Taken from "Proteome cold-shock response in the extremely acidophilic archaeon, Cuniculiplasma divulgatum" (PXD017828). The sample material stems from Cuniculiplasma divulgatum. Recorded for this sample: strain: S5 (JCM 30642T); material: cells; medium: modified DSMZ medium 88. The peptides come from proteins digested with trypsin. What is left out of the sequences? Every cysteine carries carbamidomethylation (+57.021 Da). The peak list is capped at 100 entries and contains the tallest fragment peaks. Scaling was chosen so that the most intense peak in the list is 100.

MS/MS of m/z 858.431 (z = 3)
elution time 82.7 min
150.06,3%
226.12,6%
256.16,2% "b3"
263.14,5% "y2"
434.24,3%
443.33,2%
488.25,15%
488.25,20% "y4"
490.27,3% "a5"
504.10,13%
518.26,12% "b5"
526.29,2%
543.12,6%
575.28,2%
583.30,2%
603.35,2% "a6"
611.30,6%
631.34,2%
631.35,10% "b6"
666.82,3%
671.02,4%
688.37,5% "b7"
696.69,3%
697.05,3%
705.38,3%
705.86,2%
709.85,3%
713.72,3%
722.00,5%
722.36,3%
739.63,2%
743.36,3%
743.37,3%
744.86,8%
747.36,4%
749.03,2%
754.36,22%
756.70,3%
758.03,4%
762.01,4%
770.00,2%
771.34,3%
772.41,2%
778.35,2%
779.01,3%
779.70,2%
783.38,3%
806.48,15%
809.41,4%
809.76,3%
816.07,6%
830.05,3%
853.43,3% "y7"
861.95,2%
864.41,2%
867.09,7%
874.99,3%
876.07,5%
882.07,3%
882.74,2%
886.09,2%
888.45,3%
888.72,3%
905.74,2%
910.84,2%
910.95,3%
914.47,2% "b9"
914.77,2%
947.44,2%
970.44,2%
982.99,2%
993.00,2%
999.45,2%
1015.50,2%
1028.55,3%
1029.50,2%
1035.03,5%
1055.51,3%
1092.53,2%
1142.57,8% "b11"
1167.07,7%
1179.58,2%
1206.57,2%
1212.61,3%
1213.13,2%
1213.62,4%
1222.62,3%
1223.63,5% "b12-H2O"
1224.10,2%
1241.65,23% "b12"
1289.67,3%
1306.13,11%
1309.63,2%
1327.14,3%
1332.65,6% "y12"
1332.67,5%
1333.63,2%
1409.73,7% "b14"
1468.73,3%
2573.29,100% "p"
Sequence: AIADFIGPEIDVPAPDVYTTPQIM
Estimated confidence: 90%
Close rivals: none
Modified residues: none | Chemical formula: C118H181N25O37S | Intensity explained: 40% | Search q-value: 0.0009 | Protein: Glutamate dehydrogenase (CPM_1207, A0A1N5V2F4) | Location: 131-154